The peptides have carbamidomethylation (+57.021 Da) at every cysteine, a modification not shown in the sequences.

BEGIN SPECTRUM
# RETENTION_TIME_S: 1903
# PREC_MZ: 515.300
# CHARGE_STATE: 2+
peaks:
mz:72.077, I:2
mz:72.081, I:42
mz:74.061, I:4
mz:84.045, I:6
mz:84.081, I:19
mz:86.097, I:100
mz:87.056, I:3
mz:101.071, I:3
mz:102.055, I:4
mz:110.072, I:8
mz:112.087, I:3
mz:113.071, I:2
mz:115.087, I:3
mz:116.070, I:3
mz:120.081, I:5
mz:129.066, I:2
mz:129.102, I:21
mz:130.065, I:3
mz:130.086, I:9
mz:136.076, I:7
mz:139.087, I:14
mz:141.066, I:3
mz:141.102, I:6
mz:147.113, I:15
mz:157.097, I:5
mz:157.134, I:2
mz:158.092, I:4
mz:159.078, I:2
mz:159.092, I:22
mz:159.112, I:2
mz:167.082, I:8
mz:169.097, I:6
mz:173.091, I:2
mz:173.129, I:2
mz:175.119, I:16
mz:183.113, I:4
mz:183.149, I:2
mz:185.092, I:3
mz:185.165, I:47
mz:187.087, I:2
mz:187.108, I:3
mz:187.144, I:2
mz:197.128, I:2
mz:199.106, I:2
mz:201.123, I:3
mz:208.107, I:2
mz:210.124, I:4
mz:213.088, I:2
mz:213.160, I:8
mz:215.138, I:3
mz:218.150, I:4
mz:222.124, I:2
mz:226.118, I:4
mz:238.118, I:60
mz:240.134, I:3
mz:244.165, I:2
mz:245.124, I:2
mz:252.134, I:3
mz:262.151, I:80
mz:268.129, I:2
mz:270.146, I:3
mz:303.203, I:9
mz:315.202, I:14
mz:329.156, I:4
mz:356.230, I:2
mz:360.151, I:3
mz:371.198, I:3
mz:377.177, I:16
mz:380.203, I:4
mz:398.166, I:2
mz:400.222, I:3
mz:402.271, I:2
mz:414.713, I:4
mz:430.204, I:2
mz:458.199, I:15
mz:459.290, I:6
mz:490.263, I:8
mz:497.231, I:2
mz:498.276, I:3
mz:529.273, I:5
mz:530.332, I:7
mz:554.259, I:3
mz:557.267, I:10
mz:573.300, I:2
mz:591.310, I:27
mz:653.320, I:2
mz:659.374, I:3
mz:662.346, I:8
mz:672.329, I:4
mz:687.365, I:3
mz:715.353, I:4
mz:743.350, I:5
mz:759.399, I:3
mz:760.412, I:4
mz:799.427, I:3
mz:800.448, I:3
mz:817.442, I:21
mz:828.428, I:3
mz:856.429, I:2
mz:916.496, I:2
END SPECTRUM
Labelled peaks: 147.113 [y1 +K]; 303.203 [y3 +GV]; 402.271 [y4 +V]; 459.290 [y5 +G]; 530.332 [y6 +A]; 659.374 [y7 +E]; 817.442 [y9 +GT]; 213.160 [b2 +LV]; 129.102 [y1-H2O]; 130.086 [y1-NH3]; 799.427 [y9-H2O]; 400.222 [y9-H2O++]; 185.165 [a2]; 72.081 [imm V]; 74.061 [imm T]; 84.045 [imm E-H2O]; 84.081 [imm K-NH3]; 86.097 [imm L/I]; 102.055 [imm E]
Peptide: LVGTEAGVGVK
Chance of being right: 99%
Chemical formula: C45H80N12O15 | Explained intensity: 39% | Bond coverage: 7 of 10 | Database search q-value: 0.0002 | Residues whose order the peaks leave open: L1-V2, G3-T4, G9-V10

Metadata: Enzymatic digestion was performed using trypsin. The measurements used Q Exactive as the mass spectrometer and HCD for fragmentation.